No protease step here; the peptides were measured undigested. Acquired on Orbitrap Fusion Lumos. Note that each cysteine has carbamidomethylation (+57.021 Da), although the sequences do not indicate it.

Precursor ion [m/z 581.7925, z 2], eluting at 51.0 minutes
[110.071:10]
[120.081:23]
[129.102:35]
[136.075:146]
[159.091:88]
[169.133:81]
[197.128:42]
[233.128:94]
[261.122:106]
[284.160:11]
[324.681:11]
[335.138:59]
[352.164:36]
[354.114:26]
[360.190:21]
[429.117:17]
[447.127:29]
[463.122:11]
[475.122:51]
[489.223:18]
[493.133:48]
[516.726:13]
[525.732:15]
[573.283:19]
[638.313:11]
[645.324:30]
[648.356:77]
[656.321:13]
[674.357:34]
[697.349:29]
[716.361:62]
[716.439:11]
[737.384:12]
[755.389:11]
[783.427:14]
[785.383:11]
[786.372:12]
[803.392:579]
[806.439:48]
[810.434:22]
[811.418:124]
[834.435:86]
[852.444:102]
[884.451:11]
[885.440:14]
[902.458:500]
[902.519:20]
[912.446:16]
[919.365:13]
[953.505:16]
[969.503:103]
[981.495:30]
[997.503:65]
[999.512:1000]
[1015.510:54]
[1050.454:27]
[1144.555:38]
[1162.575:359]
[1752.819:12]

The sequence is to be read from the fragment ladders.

The 2+ precursor ion, m/z 581.7925, has neutral mass 1161.570 Da.

The y ladder begins at 19.018 (water plus a proton) and is read from the C-terminus:
y2 352.164: +333.146 = a gap (could be F + W, in either order)
y3 489.223: +137.059 = H
y4 645.324: +156.101 = R
y5 716.361: +71.037 = A
y6 803.392: +87.031 = S
y7 902.458: +99.066 = V
y8 999.512: +97.054 = P
Difference between MH+ and the last y ion: 163.07 = Y

Stepping through the b ions from the N-terminus, beginning from a proton (1.007):
b2 261.122: +260.115 = a gap (could be L/I + M(+15.99), or P + Y, in either order)
b3 360.190: +99.068 = V
b 674.357: +314.167 = a gap (could be K + W, in either order)
b 811.418: +137.061 = H
b 997.503: +186.085 = W
From: last b ion; to: whole peptide (MH+ - H2O); difference: 147.06 = F

The match is the peptide YPVSARHWF. Its calculated mass is 1161.572 Da.

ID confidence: 99%
Annotation:
- immonium H, 110.07
- immonium F, 120.08
- immonium Y, 136.08
- immonium W, 159.09
- int(PV-CO), 169.13
- int(PV), 197.13
- a2, 233.13
- b2, 261.12
- int(PVS), 284.16
- y2, 352.16
- b3, 360.19
- y3, 489.22
- precursor-NH3++, 573.28
- y4, 645.32
- int(PVSARH), 648.36
- b6, 674.36
- y5, 716.36
- a7, 783.43
- y6-H2O, 785.38
- y6-NH3, 786.37
- y6, 803.39
- b7, 811.42
- y7-H2O, 884.45
- y7-NH3, 885.44
- y7, 902.46
- a8, 969.50
- y8-H2O, 981.50
- b8, 997.50
- y8, 999.51
- precursor, 1162.58